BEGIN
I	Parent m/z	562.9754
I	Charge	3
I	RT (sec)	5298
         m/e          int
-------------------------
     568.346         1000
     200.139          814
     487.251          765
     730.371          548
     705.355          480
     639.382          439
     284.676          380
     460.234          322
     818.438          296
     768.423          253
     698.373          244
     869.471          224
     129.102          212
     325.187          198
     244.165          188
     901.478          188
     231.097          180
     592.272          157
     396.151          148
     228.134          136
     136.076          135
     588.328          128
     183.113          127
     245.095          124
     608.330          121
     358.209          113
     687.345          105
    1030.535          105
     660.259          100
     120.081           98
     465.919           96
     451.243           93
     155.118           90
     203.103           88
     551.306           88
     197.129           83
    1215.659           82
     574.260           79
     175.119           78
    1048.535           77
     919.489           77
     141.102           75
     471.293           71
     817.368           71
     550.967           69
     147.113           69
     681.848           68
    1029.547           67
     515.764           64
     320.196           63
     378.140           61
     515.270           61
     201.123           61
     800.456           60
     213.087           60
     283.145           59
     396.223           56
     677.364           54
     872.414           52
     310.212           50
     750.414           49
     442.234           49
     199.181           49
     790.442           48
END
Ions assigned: y5 (568.346), int(LN-CO) (200.139), b6 (705.355), y6 (639.382), y5++ (284.676), b7 (818.438), y7 (768.423), y8 (869.471), y1-H2O (129.102), int(PLN) (325.187), y2 (244.165), b8-H2O (901.478), int(TE) (231.097), b5 (592.272), int(LN) (228.134), y3 (358.209), b6-H2O (687.345), b8-H2O++ (451.243), int(TE-CO) (203.103), b5-H2O (574.260), b9 (1048.535), b8 (919.489), y4 (471.293), y1 (147.113), b9-H2O++ (515.764), y6++ (320.196), int(TE-H2O) (213.087), int(APLN) (396.223), a6 (677.364), y7-H2O (750.414), a7 (790.442)
Candidate: DEHPILLTEAPLNPK (prob. 0.99)
PTMs: none | Chemical formula: C76H123N19O24 | Explained intensity: 59% | Protein: Beta-actin-like protein 2 (ACTBL2, Q562R1) | Organism: Homo sapiens | Observed mass: 1685.904 Da | Order taken from the database: D1-I5

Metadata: The origin of the sample is Homo sapiens. Ion dissociation was performed by HCD.